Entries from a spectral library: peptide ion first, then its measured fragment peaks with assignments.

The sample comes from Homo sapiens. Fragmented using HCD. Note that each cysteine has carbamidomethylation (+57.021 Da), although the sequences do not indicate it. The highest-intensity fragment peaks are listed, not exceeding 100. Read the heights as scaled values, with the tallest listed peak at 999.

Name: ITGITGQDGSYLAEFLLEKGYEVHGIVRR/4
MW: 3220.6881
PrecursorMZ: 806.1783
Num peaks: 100
110.071 68 immonium H
120.081 470 immonium F
129.102 239
130.086 159
136.075 999 immonium Y
142.122 58
143.117 177
147.112 237
159.076 55
171.112 64
175.118 110 y1
186.087 175
187.144 200 a2
197.128 70 b2-H2O
201.123 60
212.103 121
215.138 312 b2
216.097 113
218.150 281
235.108 59
249.160 729
251.149 133
254.149 419 b3-H2O
272.159 239 b3
277.154 494
283.140 64
299.172 149
333.177 117
355.198 65
357.248 253
441.230 66
446.264 110
447.255 207
483.232 51
512.740 67
580.280 51
586.275 171
602.355 55
617.324 420
633.339 364
634.334 139
642.802 54
657.377 63 y11^2
683.321 52
688.873 51
690.357 668
697.385 194
697.884 389
698.861 58
717.379 55
721.896 65 y12^2
722.397 113 y12^2 13C
726.387 430
730.418 261
748.370 107
768.421 127
777.389 61
778.426 259 y13^2
778.939 114
796.391 67
810.381 319
812.770 54 y21^3
817.447 223
818.438 121
834.981 127 y14^2
851.117 147 y22^3
854.440 55
882.785 54
888.130 156
894.475 53
907.462 54
908.525 237 y15^2
909.013 221
909.466 54
912.810 107 y24^3
932.485 68
941.156 124
946.483 165 y25^3
964.510 160 b27^3
973.036 227 y16^2
973.549 315
1008.559 541 y17^2
1013.974 56
1019.528 122
1024.463 434
1025.481 255
1064.488 53
1065.103 291 y18^2
1070.524 64
1122.549 56
1146.627 240 y19^2
1147.157 199
1171.543 220
1173.567 65
1189.592 55 b12-NH3
1190.634 138
1218.651 360 y21^2
1276.176 373 y22^2
1285.604 55
1369.217 59
Certainty: high

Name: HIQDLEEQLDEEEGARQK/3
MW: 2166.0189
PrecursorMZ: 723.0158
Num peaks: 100
101.071 255 immonium Q
102.055 406 immonium E
110.071 934 immonium H
120.081 164
129.066 134 GA internal
129.102 174 y1-H2O
130.086 127 y1-NH3
136.076 134
147.076 59
147.113 259 y1
167.019 306
173.129 148
178.134 118
185.165 66
200.140 58
201.123 62 DL-CO internal
207.113 281
213.086 55
217.082 172 DE-CO internal
223.155 999 a2
226.119 107
229.119 62 DL internal
235.108 57
240.097 212 EQ-H2O internal
241.082 174 EE-H2O internal
243.134 57 LE internal
244.092 61 QD internal
245.076 297 DE internal
251.150 728 b2
258.108 64 EQ internal
258.144 50 y2-NH3
259.093 132 EE internal
340.149 50
357.177 157 IQD internal
361.199 152 b3-H2O
368.685 68 b6^2
374.120 54 DEE internal
379.208 58 b3
400.210 65 y7-H2O^2
431.274 128 y3
433.207 245 b7^2
464.729 122 y8-H2O^2
469.195 110
473.734 118 y8^2
486.221 60 QDLE internal
487.206 53 DLEE internal
494.235 362 b4
531.246 114 y9^2
559.332 596 y5
587.787 51 y10^2
588.292 123
590.280 65
598.324 130
607.319 416 b5
608.007 52
635.622 59
643.315 58
688.374 447 y6
703.358 65
704.972 58
705.317 55
708.351 61
710.978 193
711.312 379
716.997 227
736.362 666 b6
768.429 60
773.870 50
800.388 67 y7-NH3
817.412 353 y7
829.883 53
837.399 109 y14^2
837.894 152 y14^2 13C
865.404 413 b7
880.419 48
882.418 56
894.910 135 y15^2
909.980 203
928.448 64 y8-H2O
933.388 116
946.460 388 y8
948.475 190
949.942 144 y16-H2O^2
950.435 345 y16-NH3^2
958.945 358 y16^2
959.444 564 y16^2 13C
968.488 57
993.462 527 b8
1015.491 179 y17^2
1015.995 244 y17^2 13C
1020.475 52
1044.464 107 y9-NH3
1061.486 746 y9
1071.457 63
1106.531 115
1174.560 278 y10
1221.573 56 b10
1222.600 106
1235.477 112
1302.606 61
Certainty: high

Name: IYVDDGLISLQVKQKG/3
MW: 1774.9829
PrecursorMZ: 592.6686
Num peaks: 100
129.102 108
130.065 36
130.087 34
136.076 999 immonium Y
141.102 30
147.113 35
157.134 25
159.091 115
169.097 30
173.129 35 IS-CO internal
175.120 54
183.113 16 IS-H2O internal
186.124 33 y2-H2O
187.107 29 y2-NH3
191.117 77
201.123 31 IS internal
204.136 16 y2
207.113 87
215.103 24 VD internal
219.112 19
226.118 18
231.060 61 DD internal
235.143 213 YV-CO internal
239.096 33
242.149 26 LQ internal
249.159 751 a2
257.161 38 KQ internal
258.145 76
263.138 64 YV internal
270.168 25
275.171 64
277.154 260 b2
283.164 21
285.010 69
286.139 107 DGL internal
288.082 273 DDG internal
299.061 61
314.182 22 y3-H2O
329.183 80 SLQ internal
330.129 24 VDD internal
355.069 276
355.161 65
365.191 20
373.171 107
383.155 31
387.150 133 VDDG internal
399.224 26 DGLI internal
400.753 17 y7^2
401.167 248 DDGL internal
413.252 31
422.175 23
425.211 22
428.251 36 SLQV internal
433.201 19
442.273 39
443.264 21 y4-NH3
455.222 20
460.287 256 y4
472.239 123
484.242 22
493.188 23
500.234 92
500.593 17
500.813 30 y9^2
514.248 53
524.281 19
531.257 25
550.214 18
559.355 236 y5
588.289 31
602.288 20
624.310 29
635.310 32
637.780 35
643.381 33 y12^2
669.403 31
670.391 94 y6-NH3
674.282 37
687.415 165 y6
700.888 74 y13^2
717.323 70
741.423 70 y14-H2O^2
750.423 102 y14^2
776.378 37 b7
800.500 218 y7
816.407 22
832.451 31
855.504 26
860.367 115
870.510 67 y8-NH3
872.499 23
887.531 876 y8
950.468 33
993.521 20
1000.618 400 y9
1113.695 32 y10
1170.719 32 y11
1192.665 21
1285.768 28
1400.766 34 y13
Certainty: high